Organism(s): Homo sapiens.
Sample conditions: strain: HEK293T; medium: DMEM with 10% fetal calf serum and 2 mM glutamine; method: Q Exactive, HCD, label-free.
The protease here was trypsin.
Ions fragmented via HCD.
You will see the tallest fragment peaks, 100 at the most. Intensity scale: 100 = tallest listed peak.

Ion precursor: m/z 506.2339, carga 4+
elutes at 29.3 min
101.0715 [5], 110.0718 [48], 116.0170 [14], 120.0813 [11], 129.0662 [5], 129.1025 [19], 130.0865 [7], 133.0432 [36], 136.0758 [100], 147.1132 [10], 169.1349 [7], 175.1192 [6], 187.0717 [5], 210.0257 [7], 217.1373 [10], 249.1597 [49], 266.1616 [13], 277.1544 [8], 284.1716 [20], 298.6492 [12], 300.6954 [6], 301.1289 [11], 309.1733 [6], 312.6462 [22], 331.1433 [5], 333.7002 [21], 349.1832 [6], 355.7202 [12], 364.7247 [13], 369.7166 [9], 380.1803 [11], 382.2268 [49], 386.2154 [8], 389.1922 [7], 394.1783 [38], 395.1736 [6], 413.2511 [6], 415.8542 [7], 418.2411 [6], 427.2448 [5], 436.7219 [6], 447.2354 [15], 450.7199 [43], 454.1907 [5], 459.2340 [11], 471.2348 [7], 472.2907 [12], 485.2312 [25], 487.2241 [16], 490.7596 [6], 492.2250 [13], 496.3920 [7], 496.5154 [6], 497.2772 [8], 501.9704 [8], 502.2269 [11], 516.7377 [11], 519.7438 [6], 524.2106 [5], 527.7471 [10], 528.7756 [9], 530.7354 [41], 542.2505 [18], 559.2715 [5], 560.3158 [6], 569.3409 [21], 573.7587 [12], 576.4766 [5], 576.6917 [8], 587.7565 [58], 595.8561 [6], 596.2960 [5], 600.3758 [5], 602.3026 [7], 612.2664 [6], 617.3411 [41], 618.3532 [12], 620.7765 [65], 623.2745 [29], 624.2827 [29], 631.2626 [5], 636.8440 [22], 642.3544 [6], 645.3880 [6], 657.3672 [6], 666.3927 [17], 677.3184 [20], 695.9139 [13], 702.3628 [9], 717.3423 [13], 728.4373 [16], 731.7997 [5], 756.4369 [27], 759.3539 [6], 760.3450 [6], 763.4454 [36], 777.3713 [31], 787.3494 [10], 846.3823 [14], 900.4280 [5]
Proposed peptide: RDGTGHYLC[Carbamidomethyl]NAC[Carbamidomethyl]GLYHK, 0.99
Modified residues: carbamidomethylation on C9 and carbamidomethylation on C12
Precursor error: +3.4 ppm
Intensity explained: 46%
Measured neutral mass: 2020.906 Da
Residues the ladder does not order: R1-G5
What each peak is: {"y1": 147.1132, "y2": 284.1716, "y3": 447.2354, "y4": 560.3158, "y5": 617.3411, "y5++": 309.1733, "y6": 777.3713, "y6++": 389.1922, "b5": 487.2241, "b6": 624.2827, "b6++": 312.6462, "b7": 787.3494, "b7++": 394.1783, "b8": 900.4280, "b8++": 450.7199, "b9++": 530.7354, "b10++": 587.7565, "b11++": 623.2745, "b11+++": 415.8542, "b13++": 731.7997, "y1-H2O": 129.1025, "y1-NH3": 130.0865, "y2-H2O": 266.1616, "y6-NH3": 760.3450, "a5": 459.2340, "a7": 759.3539, "parent-NH3++++": 501.9704, "internal-C[Carbamidomethyl]GL": 331.1433, "internal-GHYL": 471.2348, "imm. H": 110.0718, "imm. C(cam)": 133.0432, "imm. Y": 136.0758}